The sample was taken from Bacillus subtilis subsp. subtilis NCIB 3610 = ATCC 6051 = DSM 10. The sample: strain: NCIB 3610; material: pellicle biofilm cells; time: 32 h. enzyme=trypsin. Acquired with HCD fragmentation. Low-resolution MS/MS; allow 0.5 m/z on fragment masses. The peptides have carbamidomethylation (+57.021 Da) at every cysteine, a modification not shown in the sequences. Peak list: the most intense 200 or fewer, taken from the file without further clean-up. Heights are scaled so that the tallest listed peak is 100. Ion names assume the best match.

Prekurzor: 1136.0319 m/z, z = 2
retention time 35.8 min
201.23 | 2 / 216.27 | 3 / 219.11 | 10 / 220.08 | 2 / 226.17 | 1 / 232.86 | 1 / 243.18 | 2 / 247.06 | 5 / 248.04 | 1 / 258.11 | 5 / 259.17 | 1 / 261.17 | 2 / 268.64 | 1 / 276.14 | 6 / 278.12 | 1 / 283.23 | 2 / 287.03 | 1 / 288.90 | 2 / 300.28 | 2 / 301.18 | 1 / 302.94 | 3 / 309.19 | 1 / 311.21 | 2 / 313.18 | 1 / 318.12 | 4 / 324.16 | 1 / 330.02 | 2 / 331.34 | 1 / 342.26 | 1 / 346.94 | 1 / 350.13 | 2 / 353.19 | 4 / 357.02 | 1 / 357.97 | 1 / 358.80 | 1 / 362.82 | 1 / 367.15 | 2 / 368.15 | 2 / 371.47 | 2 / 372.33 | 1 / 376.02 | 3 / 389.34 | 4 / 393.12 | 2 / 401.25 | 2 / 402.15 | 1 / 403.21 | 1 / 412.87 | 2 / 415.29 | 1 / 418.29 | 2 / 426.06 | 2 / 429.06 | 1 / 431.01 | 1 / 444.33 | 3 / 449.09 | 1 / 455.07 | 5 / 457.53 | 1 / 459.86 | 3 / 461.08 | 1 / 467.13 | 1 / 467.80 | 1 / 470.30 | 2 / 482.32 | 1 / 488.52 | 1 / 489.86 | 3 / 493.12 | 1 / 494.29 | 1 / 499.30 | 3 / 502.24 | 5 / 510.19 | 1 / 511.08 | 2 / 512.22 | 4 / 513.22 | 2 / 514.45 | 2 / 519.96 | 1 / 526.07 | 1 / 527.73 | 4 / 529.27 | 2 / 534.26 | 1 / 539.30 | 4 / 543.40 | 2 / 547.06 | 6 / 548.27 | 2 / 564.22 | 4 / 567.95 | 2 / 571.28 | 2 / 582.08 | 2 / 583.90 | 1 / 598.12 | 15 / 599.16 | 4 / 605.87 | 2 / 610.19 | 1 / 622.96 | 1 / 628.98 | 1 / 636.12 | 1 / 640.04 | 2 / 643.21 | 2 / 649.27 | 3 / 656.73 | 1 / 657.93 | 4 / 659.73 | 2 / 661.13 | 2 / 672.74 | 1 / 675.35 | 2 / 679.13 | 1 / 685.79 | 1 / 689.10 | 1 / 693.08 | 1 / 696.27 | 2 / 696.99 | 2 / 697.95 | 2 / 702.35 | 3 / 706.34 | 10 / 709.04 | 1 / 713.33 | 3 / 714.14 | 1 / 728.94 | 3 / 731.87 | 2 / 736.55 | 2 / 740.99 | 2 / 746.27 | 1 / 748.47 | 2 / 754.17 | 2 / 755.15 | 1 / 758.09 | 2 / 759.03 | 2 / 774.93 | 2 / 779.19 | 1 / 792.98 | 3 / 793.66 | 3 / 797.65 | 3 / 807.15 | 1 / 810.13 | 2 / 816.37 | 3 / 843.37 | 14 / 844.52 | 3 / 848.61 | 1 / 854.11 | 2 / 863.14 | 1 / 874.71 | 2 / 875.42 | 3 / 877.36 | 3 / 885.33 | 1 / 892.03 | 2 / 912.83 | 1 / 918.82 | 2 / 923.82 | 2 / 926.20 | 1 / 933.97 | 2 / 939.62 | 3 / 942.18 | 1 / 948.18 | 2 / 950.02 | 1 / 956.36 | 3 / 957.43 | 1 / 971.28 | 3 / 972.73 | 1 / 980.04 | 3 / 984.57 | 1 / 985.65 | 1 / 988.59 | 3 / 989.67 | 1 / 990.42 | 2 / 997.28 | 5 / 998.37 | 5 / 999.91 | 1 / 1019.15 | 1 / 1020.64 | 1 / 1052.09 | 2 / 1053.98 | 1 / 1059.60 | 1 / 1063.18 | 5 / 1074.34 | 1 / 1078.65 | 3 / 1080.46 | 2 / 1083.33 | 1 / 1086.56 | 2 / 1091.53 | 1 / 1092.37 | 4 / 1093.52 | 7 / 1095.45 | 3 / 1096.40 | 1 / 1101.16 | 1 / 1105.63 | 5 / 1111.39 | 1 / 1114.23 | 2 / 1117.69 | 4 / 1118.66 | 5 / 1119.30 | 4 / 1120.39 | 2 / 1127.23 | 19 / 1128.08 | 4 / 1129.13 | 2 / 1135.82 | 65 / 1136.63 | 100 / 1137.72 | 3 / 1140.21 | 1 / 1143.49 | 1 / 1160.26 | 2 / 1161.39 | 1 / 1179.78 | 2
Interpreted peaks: y2 at 276.14; y3 at 389.34; y4 at 502.24; y5 at 649.27; y6 at 706.34; y7 at 843.37; y8 at 956.36; y9 at 1093.52; b2 at 247.06; b3 at 376.02; b5 at 547.06; b6 at 675.35; b8 at 877.36; a2 at 219.11; prec-H2O^2+ at 1127.23; y7 iso1 at 844.52; y8 iso1 at 957.43
Plausible peptides:
  DMENGQTTEGDHLHGFLIEK [low]
  DMENGQTTEGDHLHGFLLEK [very low]
Mass alone cannot separate the I and L versions.